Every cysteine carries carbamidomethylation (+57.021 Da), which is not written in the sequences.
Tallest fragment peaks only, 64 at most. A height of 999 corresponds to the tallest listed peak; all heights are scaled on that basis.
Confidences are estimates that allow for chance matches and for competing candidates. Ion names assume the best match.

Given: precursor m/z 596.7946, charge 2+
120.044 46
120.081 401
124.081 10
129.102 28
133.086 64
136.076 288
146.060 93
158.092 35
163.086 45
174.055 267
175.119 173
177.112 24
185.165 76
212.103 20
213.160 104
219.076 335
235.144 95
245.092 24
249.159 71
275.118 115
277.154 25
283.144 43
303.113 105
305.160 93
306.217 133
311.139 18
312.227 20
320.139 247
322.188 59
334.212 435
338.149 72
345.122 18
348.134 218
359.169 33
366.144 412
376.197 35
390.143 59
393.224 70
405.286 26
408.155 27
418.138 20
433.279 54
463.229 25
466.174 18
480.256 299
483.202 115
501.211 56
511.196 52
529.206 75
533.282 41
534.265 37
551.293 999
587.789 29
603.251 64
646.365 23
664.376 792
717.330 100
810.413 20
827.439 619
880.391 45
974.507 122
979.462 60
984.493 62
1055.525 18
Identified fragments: y1 175.119, y2 322.188, y3 393.224, y4 480.256, y5 551.293, y6 664.376, y7 827.439, y8 974.507, b2 366.144, b3 529.206, y1-NH3 158.092, y2-NH3 305.160, y3-NH3 376.197, y4-NH3 463.229, y5-H2O 533.282, y5-NH3 534.265, y6-H2O 646.365, y7-NH3 810.413, b2-H2O 348.134, b3-H2O 511.196, a2 338.149, a3 501.211, parent-H2O++ 587.789, int. YI-CO 249.159, int. YI 277.154, int. FY-CO 283.144, int. FY 311.139, Imm-F 120.081, Imm-Y 136.076
Putative peptide: W(diox)FYIASAFR (confidence 0.90)
Elemental formula: C59H77N13O14; Monoisotopic mass: 1191.5713 Da; Precursor mass error: +2.8 ppm; Matched intensity: 63%; Bond coverage: 8 of 8; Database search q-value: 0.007

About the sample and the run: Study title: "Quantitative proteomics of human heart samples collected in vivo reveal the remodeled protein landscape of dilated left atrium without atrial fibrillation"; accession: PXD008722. The sample comes from Homo sapiens. Sample details: material: right atrium biopsy; clinical group: mitral valve regurgitation; fraction: 7. Cleaved with trypsin. Spectra were recorded on Q Exactive using HCD fragmentation.